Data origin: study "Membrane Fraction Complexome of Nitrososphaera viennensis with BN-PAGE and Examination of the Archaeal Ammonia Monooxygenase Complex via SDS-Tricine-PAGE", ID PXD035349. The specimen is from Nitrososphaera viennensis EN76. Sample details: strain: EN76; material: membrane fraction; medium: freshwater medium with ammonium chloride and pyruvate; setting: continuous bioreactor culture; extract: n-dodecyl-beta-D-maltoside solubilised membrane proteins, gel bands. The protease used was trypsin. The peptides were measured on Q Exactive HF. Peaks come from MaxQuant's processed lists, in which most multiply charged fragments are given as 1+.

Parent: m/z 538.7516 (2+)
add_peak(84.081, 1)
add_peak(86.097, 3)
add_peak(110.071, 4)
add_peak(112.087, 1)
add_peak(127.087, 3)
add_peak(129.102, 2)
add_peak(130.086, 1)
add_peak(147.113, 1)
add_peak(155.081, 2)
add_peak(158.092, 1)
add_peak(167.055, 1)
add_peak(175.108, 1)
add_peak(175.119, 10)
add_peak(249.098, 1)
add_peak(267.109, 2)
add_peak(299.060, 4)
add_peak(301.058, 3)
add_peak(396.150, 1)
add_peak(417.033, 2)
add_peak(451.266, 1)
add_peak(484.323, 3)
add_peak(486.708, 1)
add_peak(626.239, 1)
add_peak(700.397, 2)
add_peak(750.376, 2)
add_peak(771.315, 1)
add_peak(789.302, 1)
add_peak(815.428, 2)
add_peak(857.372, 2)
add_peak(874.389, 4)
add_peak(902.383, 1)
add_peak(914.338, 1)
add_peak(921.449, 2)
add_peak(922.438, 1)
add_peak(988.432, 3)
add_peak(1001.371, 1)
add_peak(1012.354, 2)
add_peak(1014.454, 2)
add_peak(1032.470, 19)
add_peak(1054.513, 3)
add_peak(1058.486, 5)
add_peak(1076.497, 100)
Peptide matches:
* TTSGQEYIR with a sodium ion in place of a proton (+21.982 Da); the site is not settled - 40%
Precursor neutral mass: 1075.489 Da
Ions assigned: 86.097 -> immonium L/I, 112.087 -> immonium R-NH3, 158.092 -> y1-NH3, 175.108 -> a2, 175.119 -> y1, 451.266 -> y3, 626.239 -> b6, 789.302 -> b7, 857.372 -> y7-NH3, 874.389 -> a8, 902.383 -> b8, 1076.497 -> prec